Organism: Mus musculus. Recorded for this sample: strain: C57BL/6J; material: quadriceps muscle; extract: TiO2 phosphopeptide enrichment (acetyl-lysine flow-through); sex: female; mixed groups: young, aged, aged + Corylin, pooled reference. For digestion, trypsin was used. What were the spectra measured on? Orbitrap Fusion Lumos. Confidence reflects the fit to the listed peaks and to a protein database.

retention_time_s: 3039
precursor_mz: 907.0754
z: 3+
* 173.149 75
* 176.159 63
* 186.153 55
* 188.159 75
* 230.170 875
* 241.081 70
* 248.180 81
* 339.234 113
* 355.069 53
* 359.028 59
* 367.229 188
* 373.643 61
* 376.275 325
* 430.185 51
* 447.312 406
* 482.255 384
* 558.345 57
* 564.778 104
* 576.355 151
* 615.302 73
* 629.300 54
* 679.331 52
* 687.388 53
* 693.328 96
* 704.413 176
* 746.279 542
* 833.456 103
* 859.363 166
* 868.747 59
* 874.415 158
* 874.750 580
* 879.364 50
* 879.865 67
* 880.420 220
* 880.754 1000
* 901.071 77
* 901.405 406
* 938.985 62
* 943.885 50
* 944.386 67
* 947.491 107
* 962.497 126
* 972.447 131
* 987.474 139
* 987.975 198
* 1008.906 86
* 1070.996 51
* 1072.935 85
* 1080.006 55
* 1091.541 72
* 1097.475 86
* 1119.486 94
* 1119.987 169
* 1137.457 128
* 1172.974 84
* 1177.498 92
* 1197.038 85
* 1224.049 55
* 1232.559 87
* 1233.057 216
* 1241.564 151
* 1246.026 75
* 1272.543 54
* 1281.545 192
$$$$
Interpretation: (+229.16)-HDC(+45.99)DLLREQY(+79.97)EEEQEAK(+229.16), almost certain, 99%
PTMs: a TMT 6/10/11-plex tag on the N-terminus, methylthio (MMTS) blocking on C3, phosphorylation on Y10 and a TMT 6/10/11-plex tag on K17
Formula: C105[13C]8H178N27[15N]2O42PS2
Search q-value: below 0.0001
Measured neutral mass: 2718.204 Da
Order taken from the database: C3-D4
Explained peaks: cleaved tag (230.170), b4+ (746.279), y2+ (447.312), precursor-NH3+++ (901.405), b2+ (482.255), y1+ (376.275), y13++ M+1 (987.975), b1+ (367.229), y4+ (704.413), y15++ M+1 (1119.987), b5+ (859.363), precursor-H3PO4+++ (874.415), y3+ (576.355), y13++ (987.474), b6+ (972.447), y6+ (962.497), a1+ (339.234), b7++ (564.778), y5+ (833.456), b9++ (693.328), y15++ (1119.486), precursor-H2O+++ (901.071), y7+ (1091.541), b12++ M+1 (944.386), b11++ M+1 (879.865), b4++ (373.643), y3-H2O+ (558.345), b8++ (629.300), y4-NH3+ (687.388), b5++ (430.185), b12++ (943.885), b11++ (879.364)